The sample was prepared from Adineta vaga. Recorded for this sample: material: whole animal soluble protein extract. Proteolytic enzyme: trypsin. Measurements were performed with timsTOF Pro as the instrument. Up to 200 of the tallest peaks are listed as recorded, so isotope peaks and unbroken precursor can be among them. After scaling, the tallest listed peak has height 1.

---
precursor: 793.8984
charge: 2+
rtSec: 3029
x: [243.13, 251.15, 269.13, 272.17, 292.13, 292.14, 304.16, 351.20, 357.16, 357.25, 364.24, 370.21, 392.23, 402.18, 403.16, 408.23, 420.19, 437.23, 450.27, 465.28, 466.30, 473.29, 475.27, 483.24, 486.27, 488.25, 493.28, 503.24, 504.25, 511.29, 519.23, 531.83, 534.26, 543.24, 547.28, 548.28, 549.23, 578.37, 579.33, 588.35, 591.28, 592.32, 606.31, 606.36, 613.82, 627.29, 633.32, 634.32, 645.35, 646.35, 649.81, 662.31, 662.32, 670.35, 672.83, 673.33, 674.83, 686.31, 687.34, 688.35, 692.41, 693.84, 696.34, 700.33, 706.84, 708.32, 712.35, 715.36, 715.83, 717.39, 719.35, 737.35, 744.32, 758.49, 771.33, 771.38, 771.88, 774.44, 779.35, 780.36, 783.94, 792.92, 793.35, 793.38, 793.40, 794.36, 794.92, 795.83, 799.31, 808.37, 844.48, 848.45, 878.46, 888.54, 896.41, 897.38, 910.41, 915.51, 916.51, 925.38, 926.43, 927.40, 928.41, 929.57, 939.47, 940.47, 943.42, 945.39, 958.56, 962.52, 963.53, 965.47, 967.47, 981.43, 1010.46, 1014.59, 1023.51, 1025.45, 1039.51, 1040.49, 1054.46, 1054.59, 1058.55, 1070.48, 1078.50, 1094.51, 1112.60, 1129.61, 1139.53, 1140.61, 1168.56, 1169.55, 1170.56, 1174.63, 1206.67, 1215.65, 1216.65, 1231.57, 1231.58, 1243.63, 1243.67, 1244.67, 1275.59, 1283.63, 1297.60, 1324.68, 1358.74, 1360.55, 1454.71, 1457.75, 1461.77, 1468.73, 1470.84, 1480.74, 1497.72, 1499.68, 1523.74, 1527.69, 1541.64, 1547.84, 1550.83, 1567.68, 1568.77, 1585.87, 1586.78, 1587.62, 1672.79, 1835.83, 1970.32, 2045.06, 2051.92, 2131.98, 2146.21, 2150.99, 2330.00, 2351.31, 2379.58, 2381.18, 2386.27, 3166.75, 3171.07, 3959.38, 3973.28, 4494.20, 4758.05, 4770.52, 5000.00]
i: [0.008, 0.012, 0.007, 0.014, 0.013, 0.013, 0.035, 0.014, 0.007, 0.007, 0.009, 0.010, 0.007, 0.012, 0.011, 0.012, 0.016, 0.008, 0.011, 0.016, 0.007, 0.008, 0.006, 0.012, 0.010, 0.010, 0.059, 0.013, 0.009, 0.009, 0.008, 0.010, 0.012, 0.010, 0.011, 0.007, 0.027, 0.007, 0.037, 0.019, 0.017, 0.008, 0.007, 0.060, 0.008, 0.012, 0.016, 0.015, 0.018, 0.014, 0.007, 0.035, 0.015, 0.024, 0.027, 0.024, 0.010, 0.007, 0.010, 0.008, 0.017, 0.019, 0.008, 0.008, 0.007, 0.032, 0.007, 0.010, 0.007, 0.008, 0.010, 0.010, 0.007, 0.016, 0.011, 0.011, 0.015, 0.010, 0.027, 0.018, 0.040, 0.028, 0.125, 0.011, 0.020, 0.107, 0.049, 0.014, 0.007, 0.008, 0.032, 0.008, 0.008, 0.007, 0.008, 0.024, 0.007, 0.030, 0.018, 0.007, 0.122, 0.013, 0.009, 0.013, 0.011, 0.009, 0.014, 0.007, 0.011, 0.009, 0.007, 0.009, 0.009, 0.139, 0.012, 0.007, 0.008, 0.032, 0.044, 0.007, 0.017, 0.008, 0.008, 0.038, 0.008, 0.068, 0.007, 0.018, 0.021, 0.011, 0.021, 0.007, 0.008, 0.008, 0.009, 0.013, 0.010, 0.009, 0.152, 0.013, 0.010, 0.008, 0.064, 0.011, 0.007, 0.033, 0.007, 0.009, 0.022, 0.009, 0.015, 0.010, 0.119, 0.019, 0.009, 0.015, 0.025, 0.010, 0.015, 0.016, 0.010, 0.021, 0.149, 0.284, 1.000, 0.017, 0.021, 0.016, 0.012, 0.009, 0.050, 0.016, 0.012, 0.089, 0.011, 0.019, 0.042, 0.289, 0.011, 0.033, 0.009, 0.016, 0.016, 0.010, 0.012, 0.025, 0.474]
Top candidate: ELIHIWSTSTDER (90%)
Chemical formula: C69H107N19O24; Precursor mass error: +5.4 ppm; Matched intensity: 29%; Backbone bonds with an ion: 8 of 12; Order taken from the database: W6-S7, T8-D11
Ion assignments:
- 243.13: b2
- 304.16: y2
- 475.27: b4-H2O
- 493.28: b4
- 578.37: a5
- 588.35: b5-H2O
- 606.36: b5
- 633.32: b11-H2O(2+)
- 672.83: y11(2+)
- 673.33: y11(2+) iso1
- 706.84: b12(2+)
- 708.32: y6
- 774.44: b6-H2O
- 981.43: y8
- 1094.51: y9
- 1231.58: y10
- 1283.63: b11
- 1457.75: y12
- 1586.78: precursor
Another precursor seems to contribute: VGMNIQYC[Carbamidomethyl]M[Oxidation]SLPR (2+), giving y2 272.17, b4 402.18, y6 779.35, y8 1070.48, y10 1297.60